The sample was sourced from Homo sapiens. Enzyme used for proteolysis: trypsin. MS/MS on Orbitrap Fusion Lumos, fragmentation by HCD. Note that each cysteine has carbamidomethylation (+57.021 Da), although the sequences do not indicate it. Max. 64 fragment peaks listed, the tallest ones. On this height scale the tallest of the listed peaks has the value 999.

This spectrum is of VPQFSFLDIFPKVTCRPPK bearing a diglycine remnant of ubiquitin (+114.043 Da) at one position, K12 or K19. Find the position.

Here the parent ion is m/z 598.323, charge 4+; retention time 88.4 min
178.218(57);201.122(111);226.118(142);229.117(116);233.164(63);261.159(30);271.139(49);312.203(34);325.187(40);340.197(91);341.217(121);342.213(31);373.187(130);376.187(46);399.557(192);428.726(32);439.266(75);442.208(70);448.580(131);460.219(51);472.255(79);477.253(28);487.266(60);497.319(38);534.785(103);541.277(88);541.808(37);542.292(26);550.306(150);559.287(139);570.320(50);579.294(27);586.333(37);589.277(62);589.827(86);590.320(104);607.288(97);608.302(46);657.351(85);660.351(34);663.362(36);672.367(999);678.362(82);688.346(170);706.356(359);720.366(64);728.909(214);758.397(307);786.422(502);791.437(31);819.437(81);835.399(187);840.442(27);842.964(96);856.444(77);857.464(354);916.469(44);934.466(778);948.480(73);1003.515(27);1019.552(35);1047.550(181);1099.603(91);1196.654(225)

Agreement with y3 at 341.217, y6 at 758.397 and y7 at 857.464 is found for K12 but not for K19. The modification is located at K12, i.e. VPQFSFLDIFPK(+114.04)VTCRPPK.

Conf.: 95%
Fragment matches: 201.122 = int VT; 226.118 = int PQ; 229.117 = int LD; 233.164 = int FL-CO; 261.159 = int FL; 312.203 = int PK(+114.04)-CO; 325.187 = b3; 340.197 = int PK(+114.04); 341.217 = y3; 342.213 = int K(+114.04)V; 373.187 = int PQF; 376.187 = int FLD; 399.557 = y9^3; 439.266 = int PK(+114.04)V; 448.580 = y10^3; 460.219 = int PQFS; 472.255 = b4; 487.266 = int FPK(+114.04); 497.319 = y4; 541.277 = b5-H2O; 550.306 = y8^2; 559.287 = b5; 586.333 = int FPK(+114.04)V; 589.827 = y9-H2O^2; 590.320 = y9-NH3^2; 607.288 = int PQFSF; 657.351 = y5; 663.362 = y10-H2O^2; 672.367 = y10^2; 678.362 = a6; 688.346 = b6-H2O; 706.356 = b6; 720.366 = int PQFSFL; 728.909 = y11^2; 758.397 = y6; 786.422 = y12^2; 819.437 = b7; 840.442 = y7-NH3; 842.964 = y13^2; 856.444 = int PK(+114.04)VTCR; 857.464 = y7; 934.466 = b8; 1019.552 = a9; 1047.550 = b9; 1099.603 = y8; 1196.654 = y9